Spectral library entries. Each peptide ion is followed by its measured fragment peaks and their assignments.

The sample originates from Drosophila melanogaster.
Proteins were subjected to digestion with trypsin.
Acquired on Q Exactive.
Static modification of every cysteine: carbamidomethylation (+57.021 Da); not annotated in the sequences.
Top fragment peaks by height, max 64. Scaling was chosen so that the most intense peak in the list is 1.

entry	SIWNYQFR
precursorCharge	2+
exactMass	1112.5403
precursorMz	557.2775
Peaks
101.071,0.041 [Imm-Q]
102.055,0.051
110.072,0.220
112.076,0.136
116.071,0.110
120.081,0.334 [Imm-F]
128.107,0.178
130.065,0.066
130.087,0.061
132.081,0.045
136.076,0.348 [Imm-Y]
143.082,0.060
147.112,0.126
159.092,0.734 [Imm-W]
170.060,0.112
173.128,0.925 [a2]
175.119,0.319 [y1]
187.087,0.063
190.123,0.049
193.097,0.167
200.139,0.063
201.123,0.176 [b2]
204.135,0.042
209.090,0.042
226.118,0.057
228.135,0.057
249.160,0.051
257.197,0.341
261.972,0.071
270.108,0.069
278.114,0.052 [internal-NY]
301.191,0.231
322.186,0.070 [y2]
369.175,0.063
431.268,0.200
440.188,0.043
449.206,0.081
450.246,0.081 [y3]
464.188,0.046
482.311,0.048
522.920,0.044
536.056,0.042
549.276,0.203
607.318,0.043
611.501,0.042
613.312,0.305 [y4]
641.298,0.062
645.292,0.041
678.319,0.141
679.339,0.075
697.350,0.045
714.832,0.133
722.379,0.045
727.346,0.604 [y5]
759.368,0.051
816.301,0.132
871.441,0.048
891.412,0.062
896.409,0.065 [y6-NH3]
907.512,0.060
913.431,1.000 [y6]
926.462,0.176
929.393,0.056
970.285,0.045
$$$$
Match probability: 0.99

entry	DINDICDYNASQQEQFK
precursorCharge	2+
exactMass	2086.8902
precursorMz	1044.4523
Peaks
117.724,0.046
119.391,0.049
201.122,0.454 [a2]
229.118,0.308 [b2]
230.077,0.168 [internal-ND]
294.181,0.141 [y2]
343.159,0.091 [b3]
404.229,0.088 [y3-H2O]
407.405,0.067
422.241,0.085 [y3]
458.187,1.000 [b4]
542.966,0.074
551.286,0.128 [y4]
702.232,0.101
894.423,0.283 [y7]
1079.491,0.376 [y9]
1242.555,0.300 [y10]
1357.585,0.144 [y11]
1457.488,0.117
1517.612,0.322 [y12]
$$$$
Match probability: 0.99